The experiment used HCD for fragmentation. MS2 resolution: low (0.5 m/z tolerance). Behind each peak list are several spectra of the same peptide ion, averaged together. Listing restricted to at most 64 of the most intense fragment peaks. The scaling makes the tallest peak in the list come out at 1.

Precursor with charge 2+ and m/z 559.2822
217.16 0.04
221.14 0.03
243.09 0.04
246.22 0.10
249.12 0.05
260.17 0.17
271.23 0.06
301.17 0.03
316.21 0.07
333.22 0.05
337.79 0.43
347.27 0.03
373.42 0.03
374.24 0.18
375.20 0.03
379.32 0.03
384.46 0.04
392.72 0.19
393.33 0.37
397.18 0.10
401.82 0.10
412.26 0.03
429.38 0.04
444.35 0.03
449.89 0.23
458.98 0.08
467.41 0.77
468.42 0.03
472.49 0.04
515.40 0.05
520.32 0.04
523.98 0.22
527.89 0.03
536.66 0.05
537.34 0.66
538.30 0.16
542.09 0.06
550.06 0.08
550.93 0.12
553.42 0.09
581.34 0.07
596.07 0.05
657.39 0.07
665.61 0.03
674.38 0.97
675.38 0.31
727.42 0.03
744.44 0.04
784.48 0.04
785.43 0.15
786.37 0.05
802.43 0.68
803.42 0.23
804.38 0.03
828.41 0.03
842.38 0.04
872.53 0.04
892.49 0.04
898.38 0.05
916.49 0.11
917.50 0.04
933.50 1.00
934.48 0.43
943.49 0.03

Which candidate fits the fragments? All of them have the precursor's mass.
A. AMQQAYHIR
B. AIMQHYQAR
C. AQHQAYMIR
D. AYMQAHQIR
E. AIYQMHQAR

B, that is, AIMQHYQAR. Matched b and y ions: 4 for A, 17 for B, 4 for C, 4 for D and 9 for E.

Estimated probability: 99%
Matched peaks: 246.22 [y2+]; 316.21 [b3+]; 337.79 [y5++]; 374.24 [y3+]; 375.20 [y3+ isotope]; 401.82 [y6++]; 444.35 [b4+]; 467.41 [y7++]; 520.32 [y4-NH3+]; 523.98 [y8++]; 537.34 [y4+]; 538.30 [y4+ isotope]; 581.34 [b5+]; 657.39 [y5-NH3+]; 674.38 [y5+]; 675.38 [y5+ isotope]; 727.42 [b6-NH3+]; 744.44 [b6+]; 785.43 [y6-NH3+]; 786.37 [y6-NH3+ isotope]; 802.43 [y6+]; 803.42 [y6+ isotope]; 872.53 [b7+]; 916.49 [y7-NH3+]; 917.50 [y7-NH3+ isotope]; 933.50 [y7+]; 934.48 [y7+ isotope]; 943.49 [b8+]